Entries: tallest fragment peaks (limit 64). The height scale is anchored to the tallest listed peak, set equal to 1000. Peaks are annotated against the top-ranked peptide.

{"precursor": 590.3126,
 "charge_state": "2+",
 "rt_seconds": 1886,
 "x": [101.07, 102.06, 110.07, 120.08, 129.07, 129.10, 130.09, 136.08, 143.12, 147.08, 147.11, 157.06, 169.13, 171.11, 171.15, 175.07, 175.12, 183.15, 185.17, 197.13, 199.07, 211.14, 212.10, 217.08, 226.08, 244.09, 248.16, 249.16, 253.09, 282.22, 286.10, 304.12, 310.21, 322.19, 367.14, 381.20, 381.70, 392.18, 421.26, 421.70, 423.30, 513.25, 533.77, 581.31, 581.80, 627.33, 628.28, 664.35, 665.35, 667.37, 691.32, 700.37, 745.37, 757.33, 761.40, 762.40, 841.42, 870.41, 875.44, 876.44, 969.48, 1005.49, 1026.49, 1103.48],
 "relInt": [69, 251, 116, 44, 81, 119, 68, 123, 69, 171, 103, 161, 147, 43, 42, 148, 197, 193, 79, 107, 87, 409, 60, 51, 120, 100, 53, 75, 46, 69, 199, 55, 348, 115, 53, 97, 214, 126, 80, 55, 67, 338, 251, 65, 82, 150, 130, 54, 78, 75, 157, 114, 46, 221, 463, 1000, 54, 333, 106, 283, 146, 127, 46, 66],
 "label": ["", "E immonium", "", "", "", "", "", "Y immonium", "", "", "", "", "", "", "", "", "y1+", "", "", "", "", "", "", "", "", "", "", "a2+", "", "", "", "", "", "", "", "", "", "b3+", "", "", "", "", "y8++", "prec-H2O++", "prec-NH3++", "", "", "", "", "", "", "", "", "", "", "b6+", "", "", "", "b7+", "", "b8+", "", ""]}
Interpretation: LYDTIRNER
Confidence: about even
Also possible: LPQQPPSEQR - less likely
More than one sequence is compatible with the scan.
Observed mass: 1178.611 Da

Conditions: Derived from Homo sapiens. Experimental condition: strain: U-2 OS; material: cells. Proteins were subjected to digestion with trypsin. Instrument: Q Exactive HF (fragmentation by HCD).